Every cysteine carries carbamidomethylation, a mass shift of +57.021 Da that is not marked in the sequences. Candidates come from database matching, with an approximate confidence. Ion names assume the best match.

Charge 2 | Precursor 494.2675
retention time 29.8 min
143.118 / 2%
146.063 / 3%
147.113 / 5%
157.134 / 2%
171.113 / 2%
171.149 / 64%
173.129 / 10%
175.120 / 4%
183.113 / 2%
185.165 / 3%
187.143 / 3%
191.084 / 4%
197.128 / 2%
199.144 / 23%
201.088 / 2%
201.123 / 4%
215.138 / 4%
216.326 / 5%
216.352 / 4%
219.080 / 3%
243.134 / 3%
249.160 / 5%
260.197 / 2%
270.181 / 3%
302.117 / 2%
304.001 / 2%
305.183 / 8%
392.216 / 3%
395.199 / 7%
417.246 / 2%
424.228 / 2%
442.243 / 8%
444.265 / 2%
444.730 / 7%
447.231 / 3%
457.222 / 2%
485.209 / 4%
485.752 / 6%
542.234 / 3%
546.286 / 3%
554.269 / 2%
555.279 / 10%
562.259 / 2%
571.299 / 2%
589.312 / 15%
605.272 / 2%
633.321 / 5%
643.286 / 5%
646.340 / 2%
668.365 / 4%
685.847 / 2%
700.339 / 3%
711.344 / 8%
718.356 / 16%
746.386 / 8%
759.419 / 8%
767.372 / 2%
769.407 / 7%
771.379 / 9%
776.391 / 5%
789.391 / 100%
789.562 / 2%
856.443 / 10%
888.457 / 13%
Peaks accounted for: 147.113 is y1 +K; 305.183 is y3 +GT; 442.243 is y4 +H; 589.312 is y5 +F; 718.356 is y6 +E; 789.391 is y7 +A; 395.199 is y7^2+; 888.457 is y8 +V; 444.730 is y8^2+; 199.144 is b2 +VV; 270.181 is b3 +A; 546.286 is b5 +EF; 424.228 is y4-H2O; 571.299 is y5-H2O; 700.339 is y6-H2O; 771.379 is y7-H2O; 171.149 is a2; 485.752 is p-NH3^2+; 143.118 is internal VA-CO; 171.113 is internal VA; 201.088 is internal AE
Proposed sequence: VVAEFHGTK
Estimated confidence: 0.99
PTMs: none | Calculated mass: 986.5185 Da | Precursor error: +1.9 ppm | Share of listed intensity explained: 63% | Cleavages seen: 7 of 8 | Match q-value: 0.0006 | Peptide ends: one end was not made by the enzyme

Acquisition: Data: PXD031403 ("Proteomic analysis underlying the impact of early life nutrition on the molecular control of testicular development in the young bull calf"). The sample material stems from Bos taurus. Cleaved with trypsin. Instrument and fragmentation method: Q Exactive, HCD.